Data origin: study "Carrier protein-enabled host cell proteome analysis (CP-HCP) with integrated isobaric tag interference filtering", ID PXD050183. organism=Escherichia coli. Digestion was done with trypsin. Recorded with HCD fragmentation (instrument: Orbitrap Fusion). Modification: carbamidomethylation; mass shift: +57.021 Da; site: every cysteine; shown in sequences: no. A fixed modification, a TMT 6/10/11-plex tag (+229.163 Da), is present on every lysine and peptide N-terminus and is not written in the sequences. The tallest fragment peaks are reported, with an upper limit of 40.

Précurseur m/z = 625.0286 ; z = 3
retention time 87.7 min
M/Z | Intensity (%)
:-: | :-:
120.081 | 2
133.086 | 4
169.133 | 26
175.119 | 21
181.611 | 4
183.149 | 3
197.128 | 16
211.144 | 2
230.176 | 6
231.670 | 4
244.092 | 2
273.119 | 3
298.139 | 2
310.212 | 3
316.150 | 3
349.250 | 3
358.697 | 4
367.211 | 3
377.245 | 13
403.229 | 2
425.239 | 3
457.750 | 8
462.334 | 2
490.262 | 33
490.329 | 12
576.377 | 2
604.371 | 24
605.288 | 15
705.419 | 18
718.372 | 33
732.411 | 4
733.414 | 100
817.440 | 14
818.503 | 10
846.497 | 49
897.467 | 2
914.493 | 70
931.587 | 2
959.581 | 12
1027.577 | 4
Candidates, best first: {"FINELLPVIDSLDR": 0.99}
Modified residues: only the fixed ones | Chemical formula: C83[13C]4H142N19[15N]O25 | Mass error: +4.3 ppm | Intensity explained: 83% | Cleavages seen: 10 of 13 | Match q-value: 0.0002 | Protein: Protein GrpE (grpE, Q7ABI1) | Residues: 91-104 | Protein's organism: Escherichia coli
Marked peaks: 120.08 (immonium F) | 169.13 (internal PV-CO) | 175.12 (y1) | 183.15 (internal LP-CO) | 197.13 (internal PV) | 211.14 (internal LP) | 244.09 (internal NE) | 273.12 (y2-NH3) | 298.14 (internal IDS-H2O) | 310.21 (internal LPV) | 316.15 (internal IDS) | 403.23 (y3) | 425.24 (internal PVID) | 457.75 (y8^2) | 490.26 (y4) | 604.37 (b3) | 605.29 (y5) | 718.37 (y6) | 733.41 (b4) | 817.44 (y7) | 846.50 (b5) | 897.47 (y8-NH3) | 914.49 (y8) | 959.58 (b6) | 1027.58 (y9)